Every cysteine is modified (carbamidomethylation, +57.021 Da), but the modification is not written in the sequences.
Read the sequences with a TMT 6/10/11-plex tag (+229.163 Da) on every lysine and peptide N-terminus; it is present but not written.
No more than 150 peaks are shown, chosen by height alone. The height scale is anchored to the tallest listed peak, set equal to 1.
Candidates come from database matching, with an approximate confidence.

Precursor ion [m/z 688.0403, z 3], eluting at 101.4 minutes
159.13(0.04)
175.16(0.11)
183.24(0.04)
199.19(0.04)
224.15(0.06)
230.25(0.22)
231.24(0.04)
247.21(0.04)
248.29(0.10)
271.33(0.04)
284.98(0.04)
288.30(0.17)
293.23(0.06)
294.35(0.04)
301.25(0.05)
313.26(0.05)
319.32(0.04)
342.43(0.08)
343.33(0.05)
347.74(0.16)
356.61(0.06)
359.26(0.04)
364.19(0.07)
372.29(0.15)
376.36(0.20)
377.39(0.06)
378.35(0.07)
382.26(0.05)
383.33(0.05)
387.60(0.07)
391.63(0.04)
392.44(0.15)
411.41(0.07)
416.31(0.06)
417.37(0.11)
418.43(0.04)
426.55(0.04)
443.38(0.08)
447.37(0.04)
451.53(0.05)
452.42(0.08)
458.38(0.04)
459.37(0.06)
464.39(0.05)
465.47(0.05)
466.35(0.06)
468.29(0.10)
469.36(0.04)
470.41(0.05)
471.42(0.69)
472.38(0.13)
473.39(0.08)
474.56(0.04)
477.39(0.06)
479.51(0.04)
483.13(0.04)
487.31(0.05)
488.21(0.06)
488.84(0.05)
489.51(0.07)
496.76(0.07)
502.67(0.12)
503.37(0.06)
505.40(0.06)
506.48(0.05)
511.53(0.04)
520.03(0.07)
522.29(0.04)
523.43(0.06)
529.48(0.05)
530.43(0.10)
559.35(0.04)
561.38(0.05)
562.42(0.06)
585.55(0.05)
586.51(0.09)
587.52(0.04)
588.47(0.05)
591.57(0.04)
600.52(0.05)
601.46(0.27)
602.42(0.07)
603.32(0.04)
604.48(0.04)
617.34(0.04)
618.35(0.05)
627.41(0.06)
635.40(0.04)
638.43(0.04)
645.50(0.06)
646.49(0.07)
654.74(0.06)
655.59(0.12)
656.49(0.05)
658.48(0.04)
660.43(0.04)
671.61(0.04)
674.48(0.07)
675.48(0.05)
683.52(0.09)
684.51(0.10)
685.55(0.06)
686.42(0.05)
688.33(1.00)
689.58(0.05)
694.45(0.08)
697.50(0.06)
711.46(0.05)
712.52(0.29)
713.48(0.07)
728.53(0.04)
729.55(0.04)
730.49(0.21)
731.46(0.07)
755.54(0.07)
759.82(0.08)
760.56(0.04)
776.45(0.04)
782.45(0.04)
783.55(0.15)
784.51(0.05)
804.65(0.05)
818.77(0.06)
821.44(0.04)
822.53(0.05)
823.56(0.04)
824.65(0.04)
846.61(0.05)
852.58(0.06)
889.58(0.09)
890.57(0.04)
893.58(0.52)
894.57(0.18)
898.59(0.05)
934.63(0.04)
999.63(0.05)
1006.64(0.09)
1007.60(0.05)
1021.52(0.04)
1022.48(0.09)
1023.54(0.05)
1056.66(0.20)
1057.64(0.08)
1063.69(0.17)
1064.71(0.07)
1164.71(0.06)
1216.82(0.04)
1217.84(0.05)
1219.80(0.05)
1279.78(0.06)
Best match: AAVPSGAS(fo)TGIYEALELR - fair, 80%; else AAVPSGAST(fo)GIYEALELR - speculative, 10%
Explained peaks for the leading candidate: 471.42: b3, 893.58: y7, 712.52: b6, 601.46: y5, 730.49: y6, 1056.66: b10, 894.57: y7 isotope, 1063.69: y9, 288.30: y2, 372.29: b2, 783.55: b7, 472.38: b3 isotope, 655.59: b5, 175.16: y1, 417.37: y3, 530.43: y4, 684.51: a6, 1006.64: y8, 694.45: b6-H2O, 443.38: a3, 1057.64: b10 isotope, 602.42: y5 isotope, 520.03: b10-H2O++, 1064.71: y9 isotope, 755.54: a7, 1279.78: y11, 1164.71: y10, 1007.60: y8 isotope, 784.51: b7 isotope, 999.63: b9, 898.59: b8, 656.49: b5 isotope, 418.43: y3 isotope

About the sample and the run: Source organism: Homo sapiens. Protease: trypsin. The measurements used Orbitrap Fusion as the mass spectrometer and HCD for fragmentation. Fragment masses are of low resolution, good to about 0.5 m/z.